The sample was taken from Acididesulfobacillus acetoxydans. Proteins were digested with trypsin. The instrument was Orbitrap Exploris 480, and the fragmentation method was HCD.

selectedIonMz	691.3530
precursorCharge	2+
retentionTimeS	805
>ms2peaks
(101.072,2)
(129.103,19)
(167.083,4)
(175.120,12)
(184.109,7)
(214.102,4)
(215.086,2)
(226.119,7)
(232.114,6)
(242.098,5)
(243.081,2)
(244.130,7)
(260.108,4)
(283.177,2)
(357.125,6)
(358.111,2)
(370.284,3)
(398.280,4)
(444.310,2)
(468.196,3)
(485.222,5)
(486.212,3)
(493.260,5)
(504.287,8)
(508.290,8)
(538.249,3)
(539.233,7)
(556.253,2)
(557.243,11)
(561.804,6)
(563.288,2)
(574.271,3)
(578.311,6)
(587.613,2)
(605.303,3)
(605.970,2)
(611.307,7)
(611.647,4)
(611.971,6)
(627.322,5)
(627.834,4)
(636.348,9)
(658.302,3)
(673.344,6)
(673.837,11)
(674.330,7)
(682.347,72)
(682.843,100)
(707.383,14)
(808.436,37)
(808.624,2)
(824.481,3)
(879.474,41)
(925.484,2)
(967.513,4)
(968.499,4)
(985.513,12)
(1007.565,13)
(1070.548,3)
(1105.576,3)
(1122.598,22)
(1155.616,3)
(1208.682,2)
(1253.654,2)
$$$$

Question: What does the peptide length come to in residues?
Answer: Residue count: 12.

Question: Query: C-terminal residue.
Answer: Arginine, written R.

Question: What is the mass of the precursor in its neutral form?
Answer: Applying (m/z − 1.00728) × 2 yields 1380.691 Da.

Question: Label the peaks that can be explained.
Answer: y1 175.120, y4 508.290, y5 636.348, y6 707.383, y7 808.436, y8 879.474, y9 1007.565, y9^2+ 504.287, y10 1122.598, y10^2+ 561.804, y11^2+ 627.322, b2 260.108, b5 574.271, y10-NH3 1105.576, b2-H2O 242.098, b2-NH3 243.081, b3-H2O 357.125, b3-NH3 358.111, b4-H2O 485.222, b5-H2O 556.253, b5-NH3 557.243, b10-NH3^2+ 539.233, a1 101.072, a2 232.114, prec-H2O^2+ 682.347, prec-NH3^2+ 682.843, internal DK 244.130

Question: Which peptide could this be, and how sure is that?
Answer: QMDKATAQGYLR (prob. 99%)
Probable co-eluting peptide: KVGIPEAEDRIR/2 at m/z 691.90, with b4 398.280, y3 444.310, y8 985.513, y10 1155.616